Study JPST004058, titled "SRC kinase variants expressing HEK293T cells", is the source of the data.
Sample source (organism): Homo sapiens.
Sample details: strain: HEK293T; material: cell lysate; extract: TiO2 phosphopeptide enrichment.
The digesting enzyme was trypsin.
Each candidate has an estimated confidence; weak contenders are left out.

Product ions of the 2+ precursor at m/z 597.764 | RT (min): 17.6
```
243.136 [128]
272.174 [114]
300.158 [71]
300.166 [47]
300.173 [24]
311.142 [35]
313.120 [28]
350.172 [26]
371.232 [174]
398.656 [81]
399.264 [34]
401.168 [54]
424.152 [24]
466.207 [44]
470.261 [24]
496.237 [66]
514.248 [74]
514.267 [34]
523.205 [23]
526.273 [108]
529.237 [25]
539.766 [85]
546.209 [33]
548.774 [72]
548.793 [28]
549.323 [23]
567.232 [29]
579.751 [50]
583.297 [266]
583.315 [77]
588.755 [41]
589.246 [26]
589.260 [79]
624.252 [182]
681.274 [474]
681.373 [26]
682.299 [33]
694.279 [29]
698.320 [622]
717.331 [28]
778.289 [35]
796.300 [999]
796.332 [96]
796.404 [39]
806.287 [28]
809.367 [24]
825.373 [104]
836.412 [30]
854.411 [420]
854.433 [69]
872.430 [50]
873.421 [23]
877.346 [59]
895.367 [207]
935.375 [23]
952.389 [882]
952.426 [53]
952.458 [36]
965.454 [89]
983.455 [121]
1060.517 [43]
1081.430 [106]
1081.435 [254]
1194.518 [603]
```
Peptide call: LEGVDGGQS(ph)PR (confidence 0.99)
Formula: C45H76N15O21P | Calculated mass: 1193.5078 Da | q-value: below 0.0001 | Protein: Eukaryotic elongation factor 2 kinase (EEF2K, O00418) | Location: 10-20 | Observed mass: 1193.513 Da | Order not shown by the fragments: Q8-S9, P10-R11
Annotation:
* 243.14 = b2
* 272.17 = y2
* 300.16 = b3
* 398.66 = y7++
* 401.17 = int EGVD
* 496.24 = b5-H2O
* 514.25 = b5
* 526.27 = y5-H3PO4
* 548.77 = prec-H3PO4++
* 567.23 = y4
* 583.30 = y6-H3PO4
* 588.76 = prec-H2O++
* 589.25 = prec-NH3++
* 624.25 = y5
* 681.27 = y6
* 698.32 = y7-H3PO4
* 778.29 = y7-H2O
* 796.30 = y7
* 825.37 = b9-H3PO4
* 854.41 = y9-H3PO4
* 877.35 = y8-H2O
* 895.37 = y8
* 935.38 = y9-NH3
* 952.39 = y9
* 983.46 = y10-H3PO4
* 1081.43 = y10
* 1194.52 = prec